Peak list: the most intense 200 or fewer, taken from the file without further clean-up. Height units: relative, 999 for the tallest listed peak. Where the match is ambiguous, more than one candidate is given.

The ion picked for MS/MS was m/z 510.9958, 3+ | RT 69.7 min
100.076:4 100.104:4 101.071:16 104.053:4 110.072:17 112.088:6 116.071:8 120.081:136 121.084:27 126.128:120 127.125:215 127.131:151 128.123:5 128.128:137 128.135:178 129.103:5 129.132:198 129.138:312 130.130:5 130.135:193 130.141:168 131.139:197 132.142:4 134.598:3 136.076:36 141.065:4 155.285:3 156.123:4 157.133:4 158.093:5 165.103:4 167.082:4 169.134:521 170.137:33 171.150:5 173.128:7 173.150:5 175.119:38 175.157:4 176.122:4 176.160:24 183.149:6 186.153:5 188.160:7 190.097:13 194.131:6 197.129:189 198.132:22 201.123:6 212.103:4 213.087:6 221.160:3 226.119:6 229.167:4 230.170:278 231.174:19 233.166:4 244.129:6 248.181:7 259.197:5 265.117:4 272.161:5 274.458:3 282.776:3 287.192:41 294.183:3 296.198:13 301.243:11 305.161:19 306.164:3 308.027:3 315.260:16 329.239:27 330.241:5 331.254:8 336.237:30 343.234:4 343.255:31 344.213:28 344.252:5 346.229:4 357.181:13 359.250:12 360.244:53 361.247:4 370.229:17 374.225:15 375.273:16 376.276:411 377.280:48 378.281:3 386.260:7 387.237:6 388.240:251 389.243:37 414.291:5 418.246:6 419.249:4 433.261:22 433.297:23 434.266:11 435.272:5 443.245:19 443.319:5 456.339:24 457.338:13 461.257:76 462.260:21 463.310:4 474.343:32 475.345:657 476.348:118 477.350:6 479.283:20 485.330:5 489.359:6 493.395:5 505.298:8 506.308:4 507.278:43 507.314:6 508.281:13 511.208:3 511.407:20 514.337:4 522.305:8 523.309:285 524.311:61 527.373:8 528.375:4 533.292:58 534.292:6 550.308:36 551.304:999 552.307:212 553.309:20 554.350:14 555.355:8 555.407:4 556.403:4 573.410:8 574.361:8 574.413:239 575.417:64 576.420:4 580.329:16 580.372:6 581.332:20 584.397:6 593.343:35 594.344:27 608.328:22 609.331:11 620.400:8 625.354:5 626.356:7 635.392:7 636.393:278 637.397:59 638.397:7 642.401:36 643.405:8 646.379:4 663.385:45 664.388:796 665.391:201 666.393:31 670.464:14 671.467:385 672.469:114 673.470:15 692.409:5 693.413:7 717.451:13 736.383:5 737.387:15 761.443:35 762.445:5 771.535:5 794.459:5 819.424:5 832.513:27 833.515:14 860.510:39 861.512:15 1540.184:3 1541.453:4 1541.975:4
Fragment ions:
- 376.276: y1 +K(+229.16)
- 475.345: y2 +V
- 574.413: y3 +V
- 671.467: y4 +P
- 336.237: y4^2
- 287.192: b1 +(+229.16)-G
- 388.240: b2 +T
- 551.304: b3 +Y
- 664.388: b4 +I
- 761.443: b5 +P
- 860.510: b6 +V
- 359.250: y1-NH3
- 457.338: y2-H2O
- 556.403: y3-H2O
- 370.229: b2-H2O
- 533.292: b3-H2O
- 646.379: b4-H2O
- 259.197: a1
- 360.244: a2
- 523.309: a3
- 636.393: a4
- 832.513: a6
- 169.134: int(PV-CO)
- 197.129: int(PV)
- 265.117: int(TY)
- 294.183: int(PVP)
- 296.198: int(VPV)
- 136.076: imm Y
- 230.170: whole tag
- 126.128: reporter
- 127.125: reporter
- 127.131: reporter
- 128.123: reporter
- 128.128: reporter
- 128.135: reporter
- 129.132: reporter
- 129.138: reporter
- 130.130: reporter
- 130.135: reporter
- 130.141: reporter
- 131.139: reporter
- 132.142: reporter isotope
- 170.137: int(PV-CO) isotope
- 198.132: int(PV) isotope
- 231.174: whole tag isotope
- 361.247: a2 isotope
- 377.280: y1 isotope
- 378.281: y1 2nd isotope
- 389.243: b2 isotope
- 476.348: y2 isotope
- 477.350: y2 2nd isotope
- 524.311: a3 isotope
- 534.292: b3-H2O isotope
- 552.307: b3 isotope
- 553.309: b3 2nd isotope
- 575.417: y3 isotope
- 576.420: y3 2nd isotope
- 637.397: a4 isotope
- 638.397: a4 2nd isotope
- 665.391: b4 isotope
- 666.393: b4 2nd isotope
- 672.469: y4 isotope
- 673.470: y4 2nd isotope
- 762.445: b5 isotope
- 833.515: a6 isotope
- 861.512: b6 isotope
Plausible peptides:
- (+229.16)-GTYIPVPVVK(+229.16) (prob. 99%)
Molecular formula: C68[13C]8H125N13[15N]2O17
Calculated mass: 1529.9587 Da
Intensity explained: 85%
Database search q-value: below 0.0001
Source protein: Coagulation factor XIII A chain (F13a1, Q8BH61)
Protein's organism: Mus musculus
Neutral mass: 1529.966 Da
Order not shown by the fragments: none
Probable second peptide in the scan: (+229.16)-GSSFQTVSALFR, charge 3, m/z 510.28; its peaks: y1 175.119, b2 374.225, y3 435.272, b3 461.257, y4 506.308, y5 593.343, b4 608.328, y6 692.409, b5 736.383

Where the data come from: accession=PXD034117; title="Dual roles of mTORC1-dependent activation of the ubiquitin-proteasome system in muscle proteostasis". The sample is from Mus musculus. Experimental condition: material: skeletal muscle. The peptides come from proteins digested with trypsin. Instrument used: Q Exactive HF.